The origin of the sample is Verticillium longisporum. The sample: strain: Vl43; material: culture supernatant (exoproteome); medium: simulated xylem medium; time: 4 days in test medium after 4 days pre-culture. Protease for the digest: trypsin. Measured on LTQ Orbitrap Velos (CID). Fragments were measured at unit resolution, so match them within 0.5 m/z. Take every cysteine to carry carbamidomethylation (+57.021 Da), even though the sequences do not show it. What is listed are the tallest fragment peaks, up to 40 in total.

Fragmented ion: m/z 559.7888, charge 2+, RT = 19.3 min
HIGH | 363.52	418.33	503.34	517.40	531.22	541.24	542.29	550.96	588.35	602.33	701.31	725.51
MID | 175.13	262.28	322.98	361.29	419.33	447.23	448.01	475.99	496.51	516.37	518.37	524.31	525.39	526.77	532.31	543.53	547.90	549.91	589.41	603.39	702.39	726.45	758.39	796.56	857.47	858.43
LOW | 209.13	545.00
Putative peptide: AN(-nh3)GPAHAVGVSR (confidence 75%)
Observed mass: 1117.563 Da
Fragment assignments:
y1	175.13
b3-NH3	209.13
y2	262.28
b4	322.98
y3	361.29
y7 2+	363.52
y4	418.33
y4 isotope	419.33
y9 2+	447.23
y10 2+	475.99
a6	503.34
y5	517.40
y5 isotope	518.37
y11 2+	524.31
b6	531.22
b6 isotope	532.31
p-H2O 2+	550.96
y6	588.35
y6 isotope	589.41
b7	602.33
b7 isotope	603.39
b8	701.31
b8 isotope	702.39
y7	725.51
y7 isotope	726.45
b9	758.39
y8	796.56
b10	857.47